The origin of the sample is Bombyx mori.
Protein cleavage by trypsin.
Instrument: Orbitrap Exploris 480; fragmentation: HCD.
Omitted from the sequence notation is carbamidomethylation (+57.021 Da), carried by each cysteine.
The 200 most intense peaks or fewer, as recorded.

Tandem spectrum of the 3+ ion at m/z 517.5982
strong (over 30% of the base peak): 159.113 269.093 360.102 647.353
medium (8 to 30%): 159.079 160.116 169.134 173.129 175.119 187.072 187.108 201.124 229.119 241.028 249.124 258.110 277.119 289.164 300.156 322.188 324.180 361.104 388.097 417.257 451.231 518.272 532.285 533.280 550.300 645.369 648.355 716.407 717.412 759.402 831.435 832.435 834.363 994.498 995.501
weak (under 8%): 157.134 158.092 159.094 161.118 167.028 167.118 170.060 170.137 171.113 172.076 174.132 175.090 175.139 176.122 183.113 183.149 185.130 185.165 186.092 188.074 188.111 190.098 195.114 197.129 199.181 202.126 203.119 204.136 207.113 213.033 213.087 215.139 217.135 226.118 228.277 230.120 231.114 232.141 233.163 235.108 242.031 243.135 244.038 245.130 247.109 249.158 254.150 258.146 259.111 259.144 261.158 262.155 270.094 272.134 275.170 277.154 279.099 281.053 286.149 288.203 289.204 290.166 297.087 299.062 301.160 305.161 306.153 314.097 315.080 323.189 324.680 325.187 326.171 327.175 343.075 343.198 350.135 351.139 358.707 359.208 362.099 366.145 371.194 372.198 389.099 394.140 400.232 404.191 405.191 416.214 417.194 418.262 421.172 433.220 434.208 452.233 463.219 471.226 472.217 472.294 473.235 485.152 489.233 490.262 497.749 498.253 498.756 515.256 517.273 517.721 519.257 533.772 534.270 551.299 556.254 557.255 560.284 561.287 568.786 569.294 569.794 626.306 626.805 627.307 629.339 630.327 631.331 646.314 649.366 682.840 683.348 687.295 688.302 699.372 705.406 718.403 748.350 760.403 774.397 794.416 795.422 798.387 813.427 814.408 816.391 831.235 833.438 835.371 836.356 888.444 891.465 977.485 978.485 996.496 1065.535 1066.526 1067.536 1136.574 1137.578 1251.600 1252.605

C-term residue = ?
Arginine (R)

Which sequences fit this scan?
1. SVLDAAYDAIDKNR - 99%

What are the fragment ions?
- y(1)-NH3, 158.09
- a(2), 159.11
- a(2) 13C, 160.12
- a(2) 13C2, 161.12
- y(1), 175.12
- y(1) 13C, 176.12
- b(2), 187.11
- b(2) 13C, 188.11
- int. DAA, 258.11
- int. DAA 13C, 259.11
- y(2)-NH3, 272.13
- y(2), 289.16
- y(2) 13C, 290.17
- int. LDA, 300.16
- int. LDA 13C, 301.16
- int. AYD, 350.14
- int. AYD 13C, 351.14
- y(6)^2+, 358.71
- y(6)^2+ 13C, 359.21
- int. LDAA, 371.19
- int. LDAA 13C, 372.20
- y(3)-NH3, 400.23
- y(3), 417.26
- y(3) 13C, 418.26
- int. DAAY, 421.17
- int. YDAI, 463.22
- y(8)^2+, 497.75
- y(8)^2+ 13C, 498.25
- y(8)^2+ 13C2, 498.76
- y(4)-NH3, 515.26
- y(4), 532.29
- y(10)^2+, 568.79
- y(11)^2+, 626.31
- y(11)^2+ 13C, 626.81
- y(11)^2+ 13C2, 627.31
- y(5), 645.37
- y(12)^2+, 682.84
- y(6), 716.41
- y(6) 13C, 717.41
- y(7)-H2O, 813.43
- y(7)-NH3, 814.41
- y(7), 831.44
- y(7) 13C, 832.44
- y(7) 13C2, 833.44
- y(8), 994.50
- y(8) 13C, 995.50
- y(8) 13C2, 996.50
- y(9), 1065.54
- y(10), 1136.57
- y(10) 13C, 1137.58
- y(11), 1251.60
- y(11) 13C, 1252.61

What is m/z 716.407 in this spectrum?
What appears at m/z 716.407 is y(6), namely the last 6 residues (AIDKNR), charge 1+.

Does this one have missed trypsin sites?
The number of missed sites is 1: after K12.